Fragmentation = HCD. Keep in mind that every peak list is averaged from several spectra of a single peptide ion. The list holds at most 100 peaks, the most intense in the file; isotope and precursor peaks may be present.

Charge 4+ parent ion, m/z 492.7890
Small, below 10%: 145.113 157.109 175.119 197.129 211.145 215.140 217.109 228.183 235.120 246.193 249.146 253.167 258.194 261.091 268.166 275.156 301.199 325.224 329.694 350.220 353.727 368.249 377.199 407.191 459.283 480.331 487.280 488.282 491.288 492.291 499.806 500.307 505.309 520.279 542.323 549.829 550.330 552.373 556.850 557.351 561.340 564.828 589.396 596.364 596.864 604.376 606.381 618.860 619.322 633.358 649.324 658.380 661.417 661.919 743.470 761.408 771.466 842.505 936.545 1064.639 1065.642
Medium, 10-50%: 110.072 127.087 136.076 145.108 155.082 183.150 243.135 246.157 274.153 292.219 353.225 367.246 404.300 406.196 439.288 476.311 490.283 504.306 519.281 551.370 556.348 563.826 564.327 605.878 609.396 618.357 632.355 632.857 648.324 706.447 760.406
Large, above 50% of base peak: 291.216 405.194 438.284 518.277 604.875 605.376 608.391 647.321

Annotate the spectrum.
y1 (291.216) | y2 (438.284) | y3 (551.370) | y4 (608.391) | y5²⁺ (353.225) | y6 (842.505) | y7²⁺ (499.806) | y8²⁺ (556.348) | y9²⁺ (604.875) | y10²⁺ (661.417) | b1 (274.153) | b2 (405.194) | b3 (518.277) | b4 (647.321) | b5 (760.406) | b8²⁺ (563.826) | b9²⁺ (632.355) | y9-NH3²⁺ (596.364) | a1 (246.157) | a2 (377.199) | a3 (490.283) | a4 (619.322) | internal PG-CO (127.087) | internal PG (155.082) | internal LP-CO (183.150) | internal LP (211.145) | internal IE-CO (215.140) | internal HP (235.120) | internal IE (243.135) | internal PGL (268.166) | internal PLR (367.246) | internal LPLR (480.331) | internal PLRH (504.306) | internal PLRHPG (658.380) | immonium H (110.072) | whole tag (145.108) | b1 M+1 (275.156) | y1 M+1 (292.219) | y5²⁺ M+1 (353.727) | internal PLR M+1 (368.249) | b2 M+1 (406.196) | y2 M+1 (439.288) | a3 M+1 (491.288) | a3 M+2 (492.291) | y7²⁺ M+1 (500.307) | internal PLRH M+1 (505.309) | b3 M+1 (519.281) | b3 M+2 (520.279) | y3 M+1 (552.373) | y8²⁺ M+1 (556.850) | y8²⁺ M+2 (557.351) | b8²⁺ M+1 (564.327) | b8²⁺ M+2 (564.828) | y9-NH3²⁺ M+1 (596.864) | y9²⁺ M+1 (605.376) | y9²⁺ M+2 (605.878) | y9²⁺ M+3 (606.381) | y4 M+1 (609.396) | b9²⁺ M+1 (632.857) | b9²⁺ M+2 (633.358) | b4 M+1 (648.324) | b4 M+2 (649.324) | y10²⁺ M+1 (661.919) | b5 M+1 (761.408)

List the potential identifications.
[+144.1021]-EMIELPLRHPGLFK[+144.1021] (secure)

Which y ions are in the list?
y1, y2, y3, y4, y5, y6, y7, y8, y9 and y10.

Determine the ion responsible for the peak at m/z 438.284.
Peak at m/z 438.284, assigned y2: the last 2 residues (FK), charge 1+.

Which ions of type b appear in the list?
b1, b2, b3, b4, b5, b8 and b9.